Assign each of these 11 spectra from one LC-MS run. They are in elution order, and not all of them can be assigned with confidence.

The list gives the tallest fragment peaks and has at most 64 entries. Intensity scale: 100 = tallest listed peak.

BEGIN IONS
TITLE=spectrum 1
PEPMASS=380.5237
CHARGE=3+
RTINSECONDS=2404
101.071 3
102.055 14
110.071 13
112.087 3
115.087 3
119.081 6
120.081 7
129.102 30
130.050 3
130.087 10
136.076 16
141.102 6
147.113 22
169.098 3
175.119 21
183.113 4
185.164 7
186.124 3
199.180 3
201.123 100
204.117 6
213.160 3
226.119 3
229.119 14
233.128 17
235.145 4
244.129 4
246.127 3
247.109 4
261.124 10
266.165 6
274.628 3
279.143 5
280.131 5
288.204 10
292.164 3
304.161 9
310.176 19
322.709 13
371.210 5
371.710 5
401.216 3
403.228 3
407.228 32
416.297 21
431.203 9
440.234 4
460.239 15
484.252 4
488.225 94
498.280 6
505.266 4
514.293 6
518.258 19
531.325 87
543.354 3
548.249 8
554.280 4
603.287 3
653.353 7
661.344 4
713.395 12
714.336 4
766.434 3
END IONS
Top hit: EYRGPEPYK with an M+1 precursor
Reliability: 0.99
PTMs: none
Annotated peaks:
147.113  y1
310.176  y2
407.228  y3
204.117  y3^2
603.287  b5
129.102  y1-H2O
130.087  y1-NH3
292.164  y2-H2O
518.258  y4-H2O
431.203  b3-H2O
488.225  b4-H2O
102.055  a1
112.087  R-NH3 immonium
136.076  Y immonium

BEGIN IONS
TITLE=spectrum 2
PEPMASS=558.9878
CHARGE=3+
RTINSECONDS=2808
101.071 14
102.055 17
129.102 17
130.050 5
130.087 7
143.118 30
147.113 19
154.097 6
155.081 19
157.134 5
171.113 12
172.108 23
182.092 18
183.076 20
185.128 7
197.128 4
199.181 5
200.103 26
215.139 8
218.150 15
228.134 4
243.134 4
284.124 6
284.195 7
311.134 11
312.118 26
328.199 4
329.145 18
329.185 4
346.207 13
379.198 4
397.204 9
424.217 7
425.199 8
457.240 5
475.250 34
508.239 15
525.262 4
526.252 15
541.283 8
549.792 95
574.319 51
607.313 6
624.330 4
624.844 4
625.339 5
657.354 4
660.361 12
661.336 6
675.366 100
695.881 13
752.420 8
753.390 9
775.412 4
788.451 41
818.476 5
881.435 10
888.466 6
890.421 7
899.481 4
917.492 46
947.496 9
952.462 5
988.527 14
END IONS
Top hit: GIIAASTLEGGKETAKK with an M+1 precursor
Reliability: 0.85
PTMs: none
Organism: Rhizobium johnstonii
Annotated peaks:
147.113  y1
818.476  y8
624.844  y12^2
660.361  y13^2
695.881  y14^2
752.420  y15^2
171.113  b2
284.195  b3
129.102  y1-H2O
130.087  y1-NH3
143.118  a2
102.055  E immonium

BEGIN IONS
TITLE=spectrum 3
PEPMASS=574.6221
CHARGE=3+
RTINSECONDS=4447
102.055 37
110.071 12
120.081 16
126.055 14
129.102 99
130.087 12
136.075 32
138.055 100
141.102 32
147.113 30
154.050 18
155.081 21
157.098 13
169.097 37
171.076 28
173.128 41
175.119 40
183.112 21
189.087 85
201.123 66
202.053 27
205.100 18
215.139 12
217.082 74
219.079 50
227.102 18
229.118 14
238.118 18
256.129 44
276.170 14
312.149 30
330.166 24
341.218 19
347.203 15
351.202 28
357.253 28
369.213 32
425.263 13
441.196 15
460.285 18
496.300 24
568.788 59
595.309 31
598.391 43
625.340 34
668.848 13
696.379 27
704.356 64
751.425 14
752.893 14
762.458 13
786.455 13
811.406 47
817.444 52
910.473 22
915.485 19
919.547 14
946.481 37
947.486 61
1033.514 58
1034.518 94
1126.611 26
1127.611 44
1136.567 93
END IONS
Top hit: SEPASLPEVDAEALHR with an M+1 precursor
Reliability: 0.99
PTMs: none
Annotated peaks:
175.119  y1
425.263  y3
496.300  y4
625.340  y5
696.379  y6
811.406  y7
910.473  y8
1136.567  y10
568.788  y10^2
668.848  y12^2
704.356  y13^2
752.893  y14^2
217.082  b2
189.087  a2
238.118  internal PAS-H2O
256.129  internal PAS
369.213  internal PASL
441.196  internal PEVD
595.309  internal PASLPE
102.055  E immonium
110.071  H immonium

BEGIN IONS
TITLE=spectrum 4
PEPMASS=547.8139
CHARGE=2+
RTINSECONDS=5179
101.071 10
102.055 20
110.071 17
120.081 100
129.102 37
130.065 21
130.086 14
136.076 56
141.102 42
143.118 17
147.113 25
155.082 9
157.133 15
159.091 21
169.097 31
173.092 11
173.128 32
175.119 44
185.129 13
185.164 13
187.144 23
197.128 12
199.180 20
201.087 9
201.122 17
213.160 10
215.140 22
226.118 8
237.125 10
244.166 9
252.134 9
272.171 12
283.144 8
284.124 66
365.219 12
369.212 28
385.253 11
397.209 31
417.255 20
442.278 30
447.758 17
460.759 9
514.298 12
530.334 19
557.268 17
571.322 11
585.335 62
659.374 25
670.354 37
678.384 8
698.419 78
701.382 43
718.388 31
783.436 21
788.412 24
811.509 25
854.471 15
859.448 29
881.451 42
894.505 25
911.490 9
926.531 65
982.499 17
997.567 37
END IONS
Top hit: PADIIAEIPR
Reliability: 0.99
PTMs: none
Precursor error: +0.1 ppm
Annotated peaks:
175.119  y1
272.171  y2
385.253  y3
514.298  y4
585.335  y5
698.419  y6
811.509  y7
926.531  y8
997.567  y9
169.097  b2
284.124  b3
397.209  b4
141.102  a2
369.212  a4
102.055  E immonium

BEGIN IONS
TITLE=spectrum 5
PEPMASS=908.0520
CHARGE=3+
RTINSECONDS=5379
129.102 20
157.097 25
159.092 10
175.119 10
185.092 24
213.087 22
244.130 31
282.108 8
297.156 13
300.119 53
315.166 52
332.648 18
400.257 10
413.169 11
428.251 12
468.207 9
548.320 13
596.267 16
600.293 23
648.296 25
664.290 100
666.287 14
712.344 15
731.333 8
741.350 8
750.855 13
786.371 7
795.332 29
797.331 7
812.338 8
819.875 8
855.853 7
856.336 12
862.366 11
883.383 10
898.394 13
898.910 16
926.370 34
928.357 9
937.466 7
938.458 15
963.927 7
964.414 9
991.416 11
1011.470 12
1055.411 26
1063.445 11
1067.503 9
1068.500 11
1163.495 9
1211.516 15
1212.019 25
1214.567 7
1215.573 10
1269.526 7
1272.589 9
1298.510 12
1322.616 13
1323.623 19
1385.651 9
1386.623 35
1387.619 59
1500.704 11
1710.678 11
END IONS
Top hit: SPDPAQSEAKPEADGWEMMPGM(+15.99)MGR with an M+1 precursor
Reliability: 0.55
Alternatives: SPDPAQSEAKPEADGWEMMPGMM(+15.99)GR with an M+1 precursor (0.40)
Annotated peaks, assuming the first:
175.119  y1
664.290  y6
332.648  y6^2
795.332  y7
926.370  y8
1055.411  y9
1298.510  y11
1710.678  y15
1063.445  y19^2
1211.516  y22^2
185.092  b2
300.119  b3
468.207  b5
596.267  b6
812.338  b8
883.383  b9
1011.470  b10
898.394  b17^2
600.293  y6-CH4SO
731.333  y7-CH4SO
862.366  y8-CH4SO
991.416  y9-CH4SO
282.108  b3-H2O
157.097  a2
213.087  internal PD
297.156  internal PAQ
413.169  internal PEAD
159.092  W immonium
1212.019  y22^2+i

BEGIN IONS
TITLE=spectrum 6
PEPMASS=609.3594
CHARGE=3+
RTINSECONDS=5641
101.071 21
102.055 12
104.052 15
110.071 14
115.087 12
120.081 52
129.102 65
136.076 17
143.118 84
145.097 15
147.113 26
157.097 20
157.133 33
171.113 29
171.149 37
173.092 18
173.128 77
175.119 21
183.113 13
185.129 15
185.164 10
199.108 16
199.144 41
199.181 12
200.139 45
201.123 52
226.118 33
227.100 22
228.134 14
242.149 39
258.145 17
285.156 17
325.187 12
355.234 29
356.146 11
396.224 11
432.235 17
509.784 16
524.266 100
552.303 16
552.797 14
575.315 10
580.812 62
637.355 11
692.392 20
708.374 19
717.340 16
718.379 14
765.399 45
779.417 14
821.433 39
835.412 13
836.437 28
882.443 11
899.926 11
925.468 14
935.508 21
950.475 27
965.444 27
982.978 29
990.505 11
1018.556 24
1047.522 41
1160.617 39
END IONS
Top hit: VVIQLLPQVAPEH(+57.02)VAR
Reliability: 0.40
Annotated peaks:
175.119  y1
765.399  y6
836.437  y7
935.508  y8
1160.617  y10
580.812  y10^2
637.355  y11^2
199.144  b2
171.149  a2
101.071  Q immonium
102.055  E immonium
110.071  H immonium

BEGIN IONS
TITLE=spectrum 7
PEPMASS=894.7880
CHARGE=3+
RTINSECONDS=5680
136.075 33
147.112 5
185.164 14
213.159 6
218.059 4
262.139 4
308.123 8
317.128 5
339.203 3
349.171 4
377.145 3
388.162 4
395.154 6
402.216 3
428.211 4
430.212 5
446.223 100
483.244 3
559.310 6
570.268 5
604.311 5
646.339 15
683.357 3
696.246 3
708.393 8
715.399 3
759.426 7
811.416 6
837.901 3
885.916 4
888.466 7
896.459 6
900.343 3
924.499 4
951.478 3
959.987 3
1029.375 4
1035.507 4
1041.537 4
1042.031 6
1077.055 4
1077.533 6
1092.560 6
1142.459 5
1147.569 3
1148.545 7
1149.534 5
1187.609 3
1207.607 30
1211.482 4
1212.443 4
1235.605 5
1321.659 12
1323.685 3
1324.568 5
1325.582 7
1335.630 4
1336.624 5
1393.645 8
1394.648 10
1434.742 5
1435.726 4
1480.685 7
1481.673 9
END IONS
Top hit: VIGC(+57.02)VAYQGAEVINPGEIQLSHNGR with an M+1 precursor
Reliability: 0.99
PTMs: carbamidomethylation on C4
Annotated peaks:
483.244  y4
570.268  y5
683.357  y6
811.416  y7
924.499  y8
1207.607  y11
604.311  y11^2
1321.659  y12
1434.742  y13
959.987  y18^2
1041.537  y19^2
1077.055  y20^2
213.159  b2
430.212  b4
1148.545  b11
1092.560  y10-H2O
951.478  y18-NH3^2
185.164  a2
402.216  a4
317.128  internal GC(+57.02)V
388.162  internal GC(+57.02)VA
428.211  internal GEIQ
136.075  Y immonium
1042.031  y19^2+i

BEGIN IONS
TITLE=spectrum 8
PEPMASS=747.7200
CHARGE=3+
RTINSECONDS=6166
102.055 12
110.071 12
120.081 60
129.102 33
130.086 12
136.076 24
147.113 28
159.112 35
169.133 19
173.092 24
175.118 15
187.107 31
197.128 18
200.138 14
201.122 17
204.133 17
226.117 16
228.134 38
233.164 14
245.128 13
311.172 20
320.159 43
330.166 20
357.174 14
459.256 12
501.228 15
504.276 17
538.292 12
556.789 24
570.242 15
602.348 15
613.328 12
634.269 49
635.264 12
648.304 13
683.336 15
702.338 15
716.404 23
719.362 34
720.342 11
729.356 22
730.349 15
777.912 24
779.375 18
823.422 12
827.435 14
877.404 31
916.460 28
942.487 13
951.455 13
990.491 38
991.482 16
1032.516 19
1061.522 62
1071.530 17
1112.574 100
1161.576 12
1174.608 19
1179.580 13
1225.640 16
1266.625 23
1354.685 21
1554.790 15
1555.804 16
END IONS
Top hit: VSGNTQ(+0.98)VTVEIPVHFINEEK
Reliability: 0.55
Alternatives: VSGN(+0.98)TQVTVEIPVHFINEEK (0.40)
Annotated peaks, assuming the first:
147.113  y1
916.460  y7
1112.574  y9
556.789  y9^2
1225.640  y10
613.328  y10^2
1354.685  y11
1554.790  y13
777.912  y13^2
827.435  y14^2
942.487  y16^2
1071.530  y19^2
187.107  b2
129.102  y1-H2O
130.086  y1-NH3
501.228  y4-H2O
990.491  y17-H2O^2
226.117  b3-H2O
570.242  b6-H2O
159.112  a2
330.166  internal TQ(+0.98)V
357.174  internal INE
102.055  E immonium
110.071  H immonium
120.081  F immonium
1555.804  y13+i

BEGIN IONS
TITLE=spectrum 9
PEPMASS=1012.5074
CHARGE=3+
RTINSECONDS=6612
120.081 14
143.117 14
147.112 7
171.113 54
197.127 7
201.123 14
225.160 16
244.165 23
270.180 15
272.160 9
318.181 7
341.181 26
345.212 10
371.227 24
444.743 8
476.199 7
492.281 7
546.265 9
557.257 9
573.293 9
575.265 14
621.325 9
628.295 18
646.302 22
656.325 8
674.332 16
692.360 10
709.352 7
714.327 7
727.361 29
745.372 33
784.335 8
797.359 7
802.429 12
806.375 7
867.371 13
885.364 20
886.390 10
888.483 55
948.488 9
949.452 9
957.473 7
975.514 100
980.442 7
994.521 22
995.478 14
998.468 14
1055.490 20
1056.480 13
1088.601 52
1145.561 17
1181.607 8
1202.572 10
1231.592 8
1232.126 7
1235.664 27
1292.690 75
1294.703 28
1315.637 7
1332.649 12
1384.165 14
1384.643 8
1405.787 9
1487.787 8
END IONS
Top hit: VAVTSDTAPDKPC(+57.02)EGTIGFISPVAEFTPK with an M+1 precursor
Reliability: 0.99
PTMs: carbamidomethylation on C13
Organism: Rhizobium johnstonii
Annotated peaks:
147.112  y1
244.165  y2
345.212  y3
492.281  y4
621.325  y5
692.360  y6
888.483  y8
444.743  y8^2
975.514  y9
1088.601  y10
1235.664  y11
1292.690  y12
1405.787  y13
1145.561  y21^2
1332.649  y25^2
171.113  b2
270.180  b3
371.227  b4
573.293  b6
674.332  b7
745.372  b8
656.325  b7-H2O
727.361  b8-H2O
806.375  b16-H2O^2
143.117  a2
197.127  internal PV
201.123  internal VT
272.160  internal AVT
318.181  internal IGF
341.181  internal PDK
120.081  F immonium

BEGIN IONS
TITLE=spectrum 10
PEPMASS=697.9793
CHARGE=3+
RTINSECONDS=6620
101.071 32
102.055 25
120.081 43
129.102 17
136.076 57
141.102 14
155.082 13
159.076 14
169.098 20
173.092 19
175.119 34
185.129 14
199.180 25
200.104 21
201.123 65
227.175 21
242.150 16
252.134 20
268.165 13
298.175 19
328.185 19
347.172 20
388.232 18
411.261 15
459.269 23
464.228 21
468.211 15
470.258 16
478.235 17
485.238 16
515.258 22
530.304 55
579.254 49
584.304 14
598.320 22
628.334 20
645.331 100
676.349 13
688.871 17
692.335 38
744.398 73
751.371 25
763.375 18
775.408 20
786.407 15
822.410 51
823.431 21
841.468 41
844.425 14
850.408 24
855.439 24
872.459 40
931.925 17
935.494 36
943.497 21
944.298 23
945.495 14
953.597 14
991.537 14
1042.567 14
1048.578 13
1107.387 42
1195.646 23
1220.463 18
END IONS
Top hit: DIGSGPYDDYLQVDAAVNR plus an aluminium ion in place of three protons (+23.958 Da), site not determined
Reliability: 0.40
Annotated peaks:
175.119  y1
388.232  y3
459.269  y4
530.304  y5
645.331  y6
744.398  y7
872.459  y8
1107.387  b10
1220.463  b11
855.439  y8-NH3
201.123  a2
242.150  internal AAV
101.071  Q immonium
136.076  Y immonium

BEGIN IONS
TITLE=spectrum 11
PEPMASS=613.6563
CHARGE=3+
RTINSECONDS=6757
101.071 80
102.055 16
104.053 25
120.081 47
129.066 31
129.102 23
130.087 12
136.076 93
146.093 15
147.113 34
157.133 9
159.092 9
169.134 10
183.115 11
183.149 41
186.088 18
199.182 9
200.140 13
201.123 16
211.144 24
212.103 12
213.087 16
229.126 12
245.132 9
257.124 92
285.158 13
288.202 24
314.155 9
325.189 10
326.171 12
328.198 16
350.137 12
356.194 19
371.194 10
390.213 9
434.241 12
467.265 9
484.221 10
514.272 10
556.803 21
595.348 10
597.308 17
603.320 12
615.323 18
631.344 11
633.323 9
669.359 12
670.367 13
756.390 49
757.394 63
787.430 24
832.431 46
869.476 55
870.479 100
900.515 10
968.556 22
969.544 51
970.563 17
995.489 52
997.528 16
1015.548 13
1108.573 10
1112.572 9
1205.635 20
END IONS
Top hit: MSISTIPLYGQNVTWK with an M+1 precursor
Reliability: 0.90
PTMs: none
Annotated peaks:
147.113  y1
434.241  y3
832.431  y7
995.489  y8
1108.573  y9
1205.635  y10
603.320  y10^2
633.323  b6
129.102  y1-H2O
130.087  y1-NH3
757.394  y6-H2O
314.155  b3-H2O
615.323  b6-H2O
101.071  Q immonium
104.053  M immonium
136.076  Y immonium
159.092  W immonium

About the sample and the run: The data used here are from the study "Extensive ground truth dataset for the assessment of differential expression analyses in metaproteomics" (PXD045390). Digestion was done with trypsin. The instrument in this experiment was Orbitrap Exploris 480; ions were fragmented by HCD.